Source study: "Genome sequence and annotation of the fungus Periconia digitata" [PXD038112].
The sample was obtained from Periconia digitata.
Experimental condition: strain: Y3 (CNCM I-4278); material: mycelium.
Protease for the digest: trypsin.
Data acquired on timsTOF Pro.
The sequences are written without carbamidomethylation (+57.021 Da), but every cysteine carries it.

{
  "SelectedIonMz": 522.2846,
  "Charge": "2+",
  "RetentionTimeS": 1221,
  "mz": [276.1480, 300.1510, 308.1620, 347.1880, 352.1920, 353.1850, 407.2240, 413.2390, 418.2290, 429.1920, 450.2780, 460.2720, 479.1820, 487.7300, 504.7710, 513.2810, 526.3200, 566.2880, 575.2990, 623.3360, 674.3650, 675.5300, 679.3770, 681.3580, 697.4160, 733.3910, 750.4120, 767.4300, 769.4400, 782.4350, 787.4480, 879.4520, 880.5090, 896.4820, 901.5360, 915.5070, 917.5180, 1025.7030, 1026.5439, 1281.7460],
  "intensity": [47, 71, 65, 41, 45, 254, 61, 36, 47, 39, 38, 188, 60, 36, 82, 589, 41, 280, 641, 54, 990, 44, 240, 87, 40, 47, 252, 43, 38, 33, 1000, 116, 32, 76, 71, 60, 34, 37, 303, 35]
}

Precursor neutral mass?
Taking the proton mass 1.00728 off the m/z and then multiplying by 2 gives 1042.555 Da.

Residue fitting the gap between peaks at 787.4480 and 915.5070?
That is a gap of 128.0590, so it matches glutamine (Q) (residue mass 128.0586).

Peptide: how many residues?
It contains 9 residues.

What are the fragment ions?
mz,ion
300.1510,internal-DLA
347.1880,y_3
352.1920,b_3-H2O
429.1920,internal-DLAE
460.2720,y_4
513.2810,parent-H2O++
566.2880,b_5-H2O
575.2990,y_5
674.3650,y_6
679.3770,b_6-H2O
750.4120,b_7-H2O
769.4400,y_7-H2O
787.4480,y_7
879.4520,b_8-H2O
915.5070,y_8

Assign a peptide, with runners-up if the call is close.
QQLVDLAEK
Estimated probability: 99%

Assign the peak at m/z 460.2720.
m/z 460.2720 is assigned as y_4, that is, the last 4 residues (LAEK), charge 1+.